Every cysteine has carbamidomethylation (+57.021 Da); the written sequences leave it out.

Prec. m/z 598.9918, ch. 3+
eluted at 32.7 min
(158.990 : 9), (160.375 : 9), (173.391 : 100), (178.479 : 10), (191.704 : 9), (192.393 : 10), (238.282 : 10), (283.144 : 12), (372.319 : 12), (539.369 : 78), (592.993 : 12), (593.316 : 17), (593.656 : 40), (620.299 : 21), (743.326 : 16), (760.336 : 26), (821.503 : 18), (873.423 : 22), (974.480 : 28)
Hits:
1) RVIGLPGQTIW(diox)SHNGK, probability 35%
Precursor neutral mass: 1793.954 Da
Peak identities:
mz,ion
539.369,b5
974.480,y8
760.336,y6
873.423,y7
620.299,y11-17^2
821.503,b8
593.316,parent-17^3
592.993,parent-18^3
283.144,internal-PGQ

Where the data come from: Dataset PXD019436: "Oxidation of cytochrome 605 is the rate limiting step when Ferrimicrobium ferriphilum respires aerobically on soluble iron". Species: Ferrimicrobium acidiphilum DSM 19497. Sample conditions: run type: fraction series; strain: DSM 19497; material: cells; fraction: basic reverse phase fraction 02. The peptides result from digestion with trypsin. Fragmentation was carried out by HCD, with Orbitrap Fusion as the instrument.